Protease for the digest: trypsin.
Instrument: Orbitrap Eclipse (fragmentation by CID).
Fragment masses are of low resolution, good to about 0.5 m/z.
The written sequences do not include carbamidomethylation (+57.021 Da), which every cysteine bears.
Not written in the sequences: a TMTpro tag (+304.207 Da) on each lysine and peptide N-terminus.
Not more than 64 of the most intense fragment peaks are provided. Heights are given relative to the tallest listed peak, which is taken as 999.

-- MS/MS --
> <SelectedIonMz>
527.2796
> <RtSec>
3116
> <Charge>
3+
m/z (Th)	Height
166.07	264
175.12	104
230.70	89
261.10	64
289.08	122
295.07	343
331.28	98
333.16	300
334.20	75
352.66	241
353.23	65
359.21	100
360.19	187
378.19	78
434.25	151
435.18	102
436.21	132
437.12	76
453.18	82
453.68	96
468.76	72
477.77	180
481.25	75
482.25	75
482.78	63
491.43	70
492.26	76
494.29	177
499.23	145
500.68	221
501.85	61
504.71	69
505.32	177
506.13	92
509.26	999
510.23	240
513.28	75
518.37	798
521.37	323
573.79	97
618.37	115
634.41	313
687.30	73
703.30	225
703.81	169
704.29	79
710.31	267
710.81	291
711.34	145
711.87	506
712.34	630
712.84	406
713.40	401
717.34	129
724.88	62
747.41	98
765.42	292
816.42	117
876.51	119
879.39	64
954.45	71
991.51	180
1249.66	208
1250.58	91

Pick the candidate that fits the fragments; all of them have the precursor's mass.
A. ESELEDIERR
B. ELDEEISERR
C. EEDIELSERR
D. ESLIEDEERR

Best fit: D
Number of matched b and y ions: 9 for A, 8 for B, 9 for C and 16 for D.

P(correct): 99%
Peak identities:
166.07  y2^2
175.12  y1
230.70  y3^2
295.07  y4^2
331.28  y2
352.66  y5^2
434.25  b1
573.79  y9^2
634.41  b3
687.30  y5-17
703.30  b9^2
747.41  b4
816.42  y6-17
876.51  b5
991.51  b6
1249.66  b8
1250.58  b8+i